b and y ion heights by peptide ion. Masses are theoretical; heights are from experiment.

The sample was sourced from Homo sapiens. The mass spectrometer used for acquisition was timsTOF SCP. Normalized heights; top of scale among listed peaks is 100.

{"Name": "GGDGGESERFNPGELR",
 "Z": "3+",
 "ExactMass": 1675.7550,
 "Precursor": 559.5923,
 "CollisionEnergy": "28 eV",
 "moz": [667.33, 602.81, 695.84, 724.35, 286.16, 474.27, 553.73, 571.32, 781.86, 559.29, 494.77, 685.36, 473.16, 832.43, 992.41, 288.20],
 "intensity": [100.0, 98.9, 86.9, 73.2, 71.6, 69.4, 69.4, 66.1, 66.1, 61.2, 59.6, 49.7, 46.5, 32.3, 30.1, 24.6],
 "assignment": ["y11++", "y10++", "y12++", "y13++", "y5++", "y4", "b11++", "y5", "y14++", "y9++", "y8++", "y6", "b6", "y7", "b10", "y2"]}

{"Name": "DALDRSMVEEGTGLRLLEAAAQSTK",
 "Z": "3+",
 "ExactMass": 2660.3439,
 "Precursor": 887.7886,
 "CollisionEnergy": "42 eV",
 "moz": [573.76, 1164.09, 887.47, 1002.53, 888.42, 1031.57, 1029.02, 571.28, 534.29, 463.25, 1017.47, 805.41, 1146.51, 335.19, 605.33, 676.36, 516.29],
 "intensity": [100.0, 96.8, 94.8, 67.5, 62.4, 60.4, 53.9, 50.6, 46.8, 39.0, 38.3, 28.6, 26.0, 25.3, 13.6, 11.7, 5.8],
 "assignment": ["b10++", "b22++", "y17++", "y19++", "b8", "y10", "b19++", "b5", "y5", "y4", "b9", "y8", "b10", "y3", "y6", "y7", "y10++"]}

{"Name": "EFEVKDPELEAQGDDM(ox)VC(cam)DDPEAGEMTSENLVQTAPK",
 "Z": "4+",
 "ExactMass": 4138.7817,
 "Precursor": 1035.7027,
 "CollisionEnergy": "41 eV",
 "moz": [643.38, 505.23, 544.31, 1086.58, 406.16, 870.50],
 "intensity": [100.0, 74.4, 65.8, 53.0, 42.7, 37.6],
 "assignment": ["y6", "b4", "y5", "y10", "b3", "y8"]}

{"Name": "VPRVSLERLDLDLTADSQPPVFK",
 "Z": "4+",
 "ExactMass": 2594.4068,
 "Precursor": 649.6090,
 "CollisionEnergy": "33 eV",
 "moz": [587.36, 353.23, 753.94, 802.45, 839.98, 490.30, 583.34, 804.46, 897.49, 917.47, 715.41, 539.33, 941.01, 697.39, 294.18, 829.94],
 "intensity": [100.0, 92.2, 90.6, 79.7, 78.1, 77.3, 77.3, 70.3, 68.8, 66.4, 63.3, 60.9, 57.0, 55.5, 51.6, 46.1],
 "assignment": ["y5", "b3", "b13++", "y7", "b15++", "y4", "b10++", "b14++", "b16++", "y8", "y6", "b5", "b17++", "b12++", "y2", "y15++"]}

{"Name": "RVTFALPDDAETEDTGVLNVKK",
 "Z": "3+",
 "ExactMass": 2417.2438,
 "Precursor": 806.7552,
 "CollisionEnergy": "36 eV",
 "moz": [608.30, 688.41, 429.77, 973.57, 508.26, 256.18, 702.37, 700.47, 757.49, 393.24, 551.81, 1022.99, 487.29, 602.33, 859.90, 488.32, 658.83, 865.93, 723.35, 1086.56, 759.89, 1102.61, 666.85, 575.33, 543.78, 1316.65, 504.29, 1072.53, 900.49, 601.40, 1015.52, 858.54, 1203.66, 831.39, 275.21],
 "intensity": [100.0, 96.1, 65.2, 65.2, 61.7, 58.7, 51.8, 50.0, 50.0, 49.1, 48.3, 48.3, 46.9, 46.5, 45.7, 44.8, 43.0, 42.2, 39.1, 39.1, 38.3, 38.3, 34.8, 34.4, 30.4, 28.7, 27.8, 27.4, 23.9, 21.7, 19.6, 16.1, 12.2, 9.6, 5.7],
 "assignment": ["b11++", "b6", "y8++", "y9", "b9++", "b2", "y13++", "y6", "y7", "b7++", "y10++", "b19++", "y9++", "y11++", "b16++", "y4", "b12++", "y16++", "b13++", "b10", "y14++", "y10", "y12++", "b5", "b10++", "b12", "b4", "b20++", "b8", "y5", "b9", "y8", "y11", "b15++", "y2"]}

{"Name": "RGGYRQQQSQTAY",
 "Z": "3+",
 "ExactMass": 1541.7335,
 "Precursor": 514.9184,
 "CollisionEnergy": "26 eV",
 "moz": [595.29, 531.27, 359.69, 487.75, 645.82, 681.34, 423.72, 636.80, 354.17, 253.12, 1061.52],
 "intensity": [100.0, 60.5, 55.2, 50.8, 48.8, 42.3, 32.7, 30.6, 28.2, 25.8, 3.6],
 "assignment": ["b10++", "b9++", "b6++", "b8++", "b11++", "b12++", "b7++", "y10++", "y3", "y2", "b9"]}

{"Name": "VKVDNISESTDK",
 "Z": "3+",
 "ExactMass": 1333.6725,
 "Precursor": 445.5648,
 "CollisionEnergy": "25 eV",
 "moz": [579.26, 442.27, 450.22, 666.29, 556.31, 669.39, 756.43, 363.19],
 "intensity": [100.0, 93.0, 70.6, 55.8, 45.0, 35.7, 29.5, 7.0],
 "assignment": ["y5", "b4", "y4", "y6", "b5", "b6", "b7", "y3"]}

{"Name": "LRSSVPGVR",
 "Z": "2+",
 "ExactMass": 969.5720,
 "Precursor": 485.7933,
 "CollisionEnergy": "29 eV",
 "moz": [543.32, 701.39, 428.26, 697.40, 270.19, 640.38, 614.36, 527.33, 444.26, 331.21, 357.22, 796.47],
 "intensity": [100.0, 90.9, 72.4, 70.1, 56.1, 45.1, 36.4, 35.6, 34.1, 23.9, 20.8, 18.2],
 "assignment": ["b5", "y7", "y4", "b7", "b2", "b6", "y6", "y5", "b4", "y3", "b3", "b8"]}

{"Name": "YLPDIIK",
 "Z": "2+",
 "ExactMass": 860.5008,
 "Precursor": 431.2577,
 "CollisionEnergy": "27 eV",
 "moz": [585.36, 373.28, 260.20, 488.31, 698.44, 602.32],
 "intensity": [100.0, 54.8, 32.8, 29.1, 23.4, 15.7],
 "assignment": ["y5", "y3", "y2", "y4", "y6", "b5"]}

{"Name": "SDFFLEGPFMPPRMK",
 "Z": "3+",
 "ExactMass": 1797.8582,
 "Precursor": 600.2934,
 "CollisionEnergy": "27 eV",
 "moz": [314.68, 651.84, 628.36, 531.31, 530.78, 725.37, 610.29, 502.26, 759.40, 595.30, 350.13, 798.91, 1060.54],
 "intensity": [100.0, 70.0, 66.0, 58.0, 54.5, 54.5, 54.0, 51.5, 40.5, 36.5, 31.0, 25.5, 20.5],
 "assignment": ["y5++", "y11++", "y5", "y4", "y9++", "y12++", "b5", "y8++", "y6", "y10++", "b3", "y13++", "y9"]}

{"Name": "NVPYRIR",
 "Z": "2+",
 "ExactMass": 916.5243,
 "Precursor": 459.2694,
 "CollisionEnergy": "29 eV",
 "moz": [704.42, 311.17, 444.30, 743.42, 607.37, 630.34],
 "intensity": [100.0, 51.5, 46.2, 41.5, 39.2, 39.2],
 "assignment": ["y5", "b3", "y3", "b6", "y4", "b5"]}

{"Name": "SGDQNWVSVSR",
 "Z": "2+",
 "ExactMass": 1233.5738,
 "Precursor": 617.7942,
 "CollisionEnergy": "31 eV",
 "moz": [733.40, 260.09, 388.15, 547.32, 448.25, 847.44],
 "intensity": [100.0, 72.6, 65.9, 64.5, 47.4, 35.5],
 "assignment": ["y6", "b3", "b4", "y5", "y4", "y7"]}

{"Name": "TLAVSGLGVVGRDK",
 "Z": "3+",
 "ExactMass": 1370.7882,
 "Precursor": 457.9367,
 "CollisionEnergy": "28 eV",
 "moz": [574.33, 262.14, 475.26, 579.34, 287.67, 337.20, 365.71, 450.77, 730.42, 543.82, 494.28, 987.56, 1086.63, 673.40, 900.53, 843.50],
 "intensity": [100.0, 34.4, 31.8, 31.0, 29.5, 28.7, 28.1, 27.6, 25.9, 25.6, 25.3, 22.4, 21.6, 20.2, 17.6, 16.8],
 "assignment": ["y5", "y2", "y4", "y12++", "y5++", "y6++", "y7++", "y9++", "y7", "y11++", "y10++", "y10", "y11", "y6", "y9", "y8"]}